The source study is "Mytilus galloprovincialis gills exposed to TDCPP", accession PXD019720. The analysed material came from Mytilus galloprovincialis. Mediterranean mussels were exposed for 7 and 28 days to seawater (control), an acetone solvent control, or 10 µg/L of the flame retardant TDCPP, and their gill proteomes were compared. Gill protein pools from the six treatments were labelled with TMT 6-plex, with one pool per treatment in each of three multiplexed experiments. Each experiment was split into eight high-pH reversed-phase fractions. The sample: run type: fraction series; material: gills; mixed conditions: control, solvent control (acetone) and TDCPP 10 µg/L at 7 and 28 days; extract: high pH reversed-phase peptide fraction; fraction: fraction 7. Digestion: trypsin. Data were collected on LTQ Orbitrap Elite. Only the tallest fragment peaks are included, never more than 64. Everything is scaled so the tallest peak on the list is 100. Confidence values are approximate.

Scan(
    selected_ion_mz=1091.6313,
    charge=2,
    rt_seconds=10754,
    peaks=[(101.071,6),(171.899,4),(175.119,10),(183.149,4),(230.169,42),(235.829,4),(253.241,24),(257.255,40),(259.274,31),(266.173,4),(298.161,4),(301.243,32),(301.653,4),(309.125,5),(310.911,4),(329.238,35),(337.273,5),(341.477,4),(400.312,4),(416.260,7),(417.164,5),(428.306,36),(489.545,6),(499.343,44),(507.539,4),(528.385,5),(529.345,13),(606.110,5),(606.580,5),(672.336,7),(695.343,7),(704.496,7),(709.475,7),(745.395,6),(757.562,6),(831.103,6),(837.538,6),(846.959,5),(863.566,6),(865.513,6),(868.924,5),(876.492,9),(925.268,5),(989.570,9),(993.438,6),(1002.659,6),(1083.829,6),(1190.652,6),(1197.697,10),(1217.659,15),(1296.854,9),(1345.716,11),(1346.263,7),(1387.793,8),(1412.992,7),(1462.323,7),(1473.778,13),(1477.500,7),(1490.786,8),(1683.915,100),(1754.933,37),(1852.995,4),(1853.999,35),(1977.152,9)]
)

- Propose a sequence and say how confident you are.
  (+229.16)-VVAPLQQNNIAFEIGIAR
Estimated confidence: 0.99

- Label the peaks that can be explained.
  [(101.071, "imm(Q)"), (175.119, "y(1)"), (230.169, "tag ion"), (301.243, "a(1)"), (329.238, "b(1)"), (400.312, "a(2)"), (416.260, "y(4)"), (428.306, "b(2)"), (499.343, "b(3)"), (529.345, "y(5)"), (695.343, "internal PLQQNN"), (709.475, "b(5)"), (837.538, "b(6)"), (876.492, "y(8)"), (989.570, "y(9)"), (1217.659, "y(11)"), (1345.716, "y(12)"), (1473.778, "y(13)"), (1683.915, "y(15)")]